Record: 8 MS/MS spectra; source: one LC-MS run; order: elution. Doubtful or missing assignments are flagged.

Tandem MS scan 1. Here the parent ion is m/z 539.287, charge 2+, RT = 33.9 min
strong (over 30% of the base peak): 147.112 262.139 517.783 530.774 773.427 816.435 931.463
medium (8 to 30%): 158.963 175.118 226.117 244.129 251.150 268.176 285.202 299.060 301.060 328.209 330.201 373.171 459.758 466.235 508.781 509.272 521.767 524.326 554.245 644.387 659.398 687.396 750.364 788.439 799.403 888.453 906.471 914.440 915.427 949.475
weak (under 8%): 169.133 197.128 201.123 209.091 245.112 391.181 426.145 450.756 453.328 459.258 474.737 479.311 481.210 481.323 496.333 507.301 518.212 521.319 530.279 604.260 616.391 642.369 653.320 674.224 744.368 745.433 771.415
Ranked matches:
1. [Carbamyl]-KRPVYEDK, 85%
Order not shown by the fragments: none
Fragment assignments:
y1	147.112
int(PV-CO)	169.133
int(PV)	197.128
y2-H2O	244.129
y2-NH3	245.112
y2	262.139
b2	328.209
y3-H2O	373.171
y3	391.181
b7^2+	466.235
a4	496.333
b4-NH3	507.301
b4	524.326
precursor-H2O^2+	530.279
precursor-NH3^2+	530.774
y4	554.245
int(PVYED)	604.260
y5	653.320
a5	659.398
b5	687.396
y6	750.364
a6	788.439
b6-NH3	799.403
b6	816.435
y7-H2O	888.453
y7	906.471
b7-NH3	914.440
b7	931.463

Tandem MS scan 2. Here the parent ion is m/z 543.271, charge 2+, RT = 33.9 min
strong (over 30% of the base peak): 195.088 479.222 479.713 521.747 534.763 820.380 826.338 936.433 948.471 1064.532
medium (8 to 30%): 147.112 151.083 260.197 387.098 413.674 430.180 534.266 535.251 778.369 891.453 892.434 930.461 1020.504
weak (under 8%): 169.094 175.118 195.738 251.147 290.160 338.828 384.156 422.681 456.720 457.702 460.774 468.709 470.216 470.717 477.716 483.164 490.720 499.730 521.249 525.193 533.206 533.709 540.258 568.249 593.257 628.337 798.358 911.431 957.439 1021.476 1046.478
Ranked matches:
1. HGLTHEELK, carrying a sodium ion in place of a proton (+21.982 Da) at an undetermined site, 90%
Fragment assignments:
y1	147.112
b2	195.088
y2	260.197
b3-H2O	290.160
b7^2+	413.674
b8^2+	470.216
b8^2+ isotope	470.717
precursor-H2O^2+	534.266
precursor-NH3^2+	534.763
y4	540.258
y6	778.369
b7	826.338
y7	891.453
y8-H2O	930.461
y8	948.471

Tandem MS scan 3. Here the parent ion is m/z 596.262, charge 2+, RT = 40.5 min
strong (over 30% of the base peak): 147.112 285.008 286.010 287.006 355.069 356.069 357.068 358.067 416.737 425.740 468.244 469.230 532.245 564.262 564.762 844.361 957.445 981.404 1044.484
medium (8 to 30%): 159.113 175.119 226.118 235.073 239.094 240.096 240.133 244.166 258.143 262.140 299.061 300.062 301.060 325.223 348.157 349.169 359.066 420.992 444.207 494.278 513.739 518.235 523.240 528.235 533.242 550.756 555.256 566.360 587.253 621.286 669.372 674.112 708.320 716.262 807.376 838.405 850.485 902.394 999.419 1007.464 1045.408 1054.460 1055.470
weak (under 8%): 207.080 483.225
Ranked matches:
1. M[Oxidation]SISEGTVSDK and a sodium ion in place of a proton (+21.982 Da), position not fixed by the fragments, 90%
Taxon: Rattus norvegicus
Fragment assignments:
y1	147.112
a2	207.080
b2	235.073
y2	262.140
b3	348.157
y3	349.169
y10-H2O^2+	513.739
precursor-CH4SO^2+	564.262
precursor-CH4SO^2+ isotope	564.762
precursor-H2O^2+	587.253
y8	844.361
y9	957.445
b10-CH4SO	981.404
y10	1044.484
b10	1045.408

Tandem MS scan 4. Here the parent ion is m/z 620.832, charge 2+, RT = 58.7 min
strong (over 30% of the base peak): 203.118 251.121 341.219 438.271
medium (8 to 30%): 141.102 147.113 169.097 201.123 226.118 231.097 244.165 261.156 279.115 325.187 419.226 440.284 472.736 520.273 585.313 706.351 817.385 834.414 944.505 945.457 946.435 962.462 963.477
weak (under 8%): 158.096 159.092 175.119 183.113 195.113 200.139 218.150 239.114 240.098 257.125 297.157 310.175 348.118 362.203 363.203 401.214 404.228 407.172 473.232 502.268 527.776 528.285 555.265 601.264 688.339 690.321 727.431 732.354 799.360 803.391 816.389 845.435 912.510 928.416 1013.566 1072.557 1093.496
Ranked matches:
1. APQEYTIPPPK, 75%
Fragment assignments:
a2	141.102
y1	147.113
b2	169.097
y2	244.165
b3	297.157
y3	341.219
y4	438.271
y9-H2O^2+	527.776
y10^2+	585.313
int(PQEYTI)	732.354
b7	803.391
y8	944.505
y9	1072.557

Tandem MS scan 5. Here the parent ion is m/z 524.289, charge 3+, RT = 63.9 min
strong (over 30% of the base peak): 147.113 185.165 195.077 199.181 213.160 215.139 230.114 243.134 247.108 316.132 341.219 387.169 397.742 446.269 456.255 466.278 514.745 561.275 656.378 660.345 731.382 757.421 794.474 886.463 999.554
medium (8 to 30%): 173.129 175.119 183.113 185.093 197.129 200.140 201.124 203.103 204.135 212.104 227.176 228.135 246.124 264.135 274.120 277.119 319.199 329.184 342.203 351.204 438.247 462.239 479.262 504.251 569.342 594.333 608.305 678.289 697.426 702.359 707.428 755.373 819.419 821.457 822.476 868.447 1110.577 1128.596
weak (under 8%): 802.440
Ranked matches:
1. TQVLELETSLHTAK via the M+1 peak, 99%
Taxon: Rattus norvegicus
Order not shown by the fragments: T1-Q2, T12-A13
Fragment assignments:
y1	147.113
y2-H2O	200.140
y2-NH3	201.124
b2-H2O	212.104
b2	230.114
y3	319.199
b3	329.184
int(QVL)	341.219
int(VLE)	342.203
y4-H2O	438.247
y4	456.255
y5	569.342
y6	656.378
y7	757.421
y8-H2O	868.447
y8	886.463
y9	999.554
y10-H2O	1110.577
y10	1128.596

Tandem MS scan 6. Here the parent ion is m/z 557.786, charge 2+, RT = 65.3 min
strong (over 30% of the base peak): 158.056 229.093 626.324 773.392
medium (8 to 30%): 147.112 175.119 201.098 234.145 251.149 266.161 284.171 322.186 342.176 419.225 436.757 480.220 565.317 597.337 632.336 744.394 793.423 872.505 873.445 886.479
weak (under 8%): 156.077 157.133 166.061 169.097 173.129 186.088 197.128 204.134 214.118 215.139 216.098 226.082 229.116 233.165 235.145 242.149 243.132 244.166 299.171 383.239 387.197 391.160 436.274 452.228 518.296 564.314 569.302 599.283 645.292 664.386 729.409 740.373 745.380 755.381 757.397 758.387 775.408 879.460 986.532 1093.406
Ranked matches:
1. [Carbamyl]-GGALFGGEVHK, 90%
Taxon: Rattus norvegicus
Order not shown by the fragments: G1-G2, G7-E8
Fragment assignments:
y1	147.112
b2	158.056
a3	201.098
b3	229.093
int(EV)	229.116
int(GAL)	242.149
y2-H2O	266.161
y2	284.171
b4	342.176
y3	383.239
y7^2+	387.197
int(FGGE)	391.160
y5	569.302
y6	626.324
y7-H2O	755.381
y7	773.392
y8	886.479

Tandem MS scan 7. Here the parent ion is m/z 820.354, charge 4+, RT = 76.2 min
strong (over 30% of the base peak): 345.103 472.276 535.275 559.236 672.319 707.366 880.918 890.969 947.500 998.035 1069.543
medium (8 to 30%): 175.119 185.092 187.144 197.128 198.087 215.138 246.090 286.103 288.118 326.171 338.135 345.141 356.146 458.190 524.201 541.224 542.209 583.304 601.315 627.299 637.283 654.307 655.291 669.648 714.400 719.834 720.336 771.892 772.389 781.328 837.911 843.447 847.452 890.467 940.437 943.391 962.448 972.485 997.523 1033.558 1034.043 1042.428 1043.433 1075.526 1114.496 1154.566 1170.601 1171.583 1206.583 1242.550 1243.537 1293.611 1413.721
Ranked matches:
1. GSAESPDEGITTTEGEGECEQTPEELEPVEK via the M+1 peak, 55%
2. GSAESPDEGITTTEGEGECEQ[Deamidated]TPEELEPVEK, 35%
Taxon: Rattus norvegicus
Fragment assignments (top candidate):
b3-H2O	198.087
int(SAE)	288.118
int(EPV)	326.171
int(PEE-H2O)	338.135
b4	345.141
int(PEE)	356.146
y4	472.276
y9^2+	535.275
y5-H2O	583.304
y5	601.315
y6	714.400
y7	843.447
b10	943.391
y8	972.485
y9	1069.543
y10	1170.601

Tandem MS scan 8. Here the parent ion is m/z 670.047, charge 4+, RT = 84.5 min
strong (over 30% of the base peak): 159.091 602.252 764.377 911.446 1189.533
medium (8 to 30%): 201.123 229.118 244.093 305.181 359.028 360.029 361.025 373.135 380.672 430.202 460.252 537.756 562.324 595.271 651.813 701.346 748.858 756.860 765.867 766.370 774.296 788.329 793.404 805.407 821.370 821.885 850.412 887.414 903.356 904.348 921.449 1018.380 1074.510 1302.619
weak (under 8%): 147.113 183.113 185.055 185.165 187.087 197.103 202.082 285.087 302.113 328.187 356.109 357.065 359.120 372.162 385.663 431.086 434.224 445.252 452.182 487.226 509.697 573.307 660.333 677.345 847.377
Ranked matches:
1. GRTDGDWDDQEVLDYFSDKESAK via the M+1 peak, 99%
Order not shown by the fragments: G1-D4, S21-A22
Fragment assignments:
y1	147.113
imm(W)	159.091
b2-NH3	197.103
y2-NH3	201.123
int(EV)	229.118
int(DQ)	244.093
int(DW)	302.113
y3	305.181
int(VLD)	328.187
int(DDQ)	359.120
int(DQE)	373.135
b7-H2O^2+	385.663
b4	430.202
y4	434.224
b8^2+	452.182
b5	487.226
b9^2+	509.697
y9^2+	537.756
y5	562.324
y10^2+	595.271
b6	602.252
y11^2+	651.813
y6	677.345
y12^2+	701.346
y13-H2O^2+	756.860
y7	764.377
y13^2+	765.867
y13^2+ isotope	766.370
b7	788.329
y15^2+	887.414
b8	903.356
y8	911.446
b9	1018.380
y9	1074.510
y10	1189.533
y11	1302.619

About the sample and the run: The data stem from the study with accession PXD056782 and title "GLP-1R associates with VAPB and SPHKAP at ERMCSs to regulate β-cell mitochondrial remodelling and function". The sample derives from Rattus norvegicus. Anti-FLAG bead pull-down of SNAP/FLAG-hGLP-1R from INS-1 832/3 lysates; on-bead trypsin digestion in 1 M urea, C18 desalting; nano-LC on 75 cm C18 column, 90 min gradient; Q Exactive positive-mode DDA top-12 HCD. Enzyme: trypsin. Instrument: Q Exactive (fragmentation by HCD).